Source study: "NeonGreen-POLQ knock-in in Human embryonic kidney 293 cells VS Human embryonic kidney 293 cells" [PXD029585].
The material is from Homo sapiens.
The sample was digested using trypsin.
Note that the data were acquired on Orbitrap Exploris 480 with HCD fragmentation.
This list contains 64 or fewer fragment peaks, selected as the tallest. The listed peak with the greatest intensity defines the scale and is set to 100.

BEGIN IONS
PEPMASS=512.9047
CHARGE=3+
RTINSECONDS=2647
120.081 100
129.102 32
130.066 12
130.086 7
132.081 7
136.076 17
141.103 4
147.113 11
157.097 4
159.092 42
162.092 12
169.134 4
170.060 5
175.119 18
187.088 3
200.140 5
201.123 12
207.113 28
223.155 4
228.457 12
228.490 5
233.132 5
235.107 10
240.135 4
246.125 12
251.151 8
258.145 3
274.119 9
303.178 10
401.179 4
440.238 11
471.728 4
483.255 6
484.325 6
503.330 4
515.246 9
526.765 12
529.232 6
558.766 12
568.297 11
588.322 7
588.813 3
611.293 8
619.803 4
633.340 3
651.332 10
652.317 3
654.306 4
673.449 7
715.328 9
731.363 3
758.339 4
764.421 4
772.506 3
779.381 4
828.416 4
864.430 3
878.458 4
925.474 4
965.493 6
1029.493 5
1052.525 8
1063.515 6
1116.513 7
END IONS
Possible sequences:
1) FSWSSNLM(ox)QHQR, 99%
Modifications: oxidation on M8
Molecular formula: C66H97N21O20S
Monoisotopic mass: 1535.6939 Da
Intensity explained: 56%
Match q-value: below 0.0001
Peak annotations:
120.081 → imm(F)
159.092 → imm(W)
175.119 → y1
207.113 → a2
235.107 → b2
246.125 → int(SW-CO)
274.119 → int(SW)
303.178 → y2
440.238 → y3
471.728 → y7^2
515.246 → y8^2
526.765 → y9-CH4SO^2
558.766 → y9^2
568.297 → y4
651.332 → y5-CH4SO
715.328 → y5
764.421 → y6-CH4SO
828.416 → y6
878.458 → y7-CH4SO
965.493 → y8-CH4SO
1029.493 → y8
1052.525 → y9-CH4SO
1116.513 → y9